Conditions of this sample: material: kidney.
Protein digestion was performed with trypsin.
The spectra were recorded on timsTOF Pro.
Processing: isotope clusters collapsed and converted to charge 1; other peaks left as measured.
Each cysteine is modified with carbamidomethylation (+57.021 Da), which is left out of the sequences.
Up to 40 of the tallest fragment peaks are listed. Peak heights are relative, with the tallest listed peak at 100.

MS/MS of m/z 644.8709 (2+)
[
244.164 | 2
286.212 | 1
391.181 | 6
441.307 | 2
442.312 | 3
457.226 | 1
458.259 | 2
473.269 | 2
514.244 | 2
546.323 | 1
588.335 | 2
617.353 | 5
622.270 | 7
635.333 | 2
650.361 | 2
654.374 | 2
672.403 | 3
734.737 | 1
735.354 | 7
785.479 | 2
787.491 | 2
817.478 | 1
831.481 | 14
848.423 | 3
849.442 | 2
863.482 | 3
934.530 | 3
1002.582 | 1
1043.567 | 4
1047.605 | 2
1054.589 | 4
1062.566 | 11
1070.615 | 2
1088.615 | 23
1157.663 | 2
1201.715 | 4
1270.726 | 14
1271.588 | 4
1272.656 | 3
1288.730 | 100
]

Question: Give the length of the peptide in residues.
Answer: The peptide is 11 residues long.

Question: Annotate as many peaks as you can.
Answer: 391.181 [y3] | 617.353 [y5] | 831.481 [y6] | 1088.615 [y9] | 1201.715 [y10] | 458.259 [b5] | 672.403 [b6] | 785.479 [b7] | 1070.615 [y9-H2O] | 654.374 [b6-H2O] | 1288.730 [prec] | 441.307 [int. IK[hydroxyisobutyryl]I]

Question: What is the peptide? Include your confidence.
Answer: SLSGIK[hydroxyisobutyryl]IIDEK
Confidence in the match: fairly confident, 90%
Runners-up: -

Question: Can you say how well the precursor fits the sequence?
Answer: The calculated m/z equals 644.8716; accordingly, the error equals -1.0 ppm.

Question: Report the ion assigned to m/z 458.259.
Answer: Ion b5 is the peak at m/z 458.259: the first 5 residues (SLSGI), charge 1+.

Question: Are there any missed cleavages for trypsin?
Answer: No site was missed.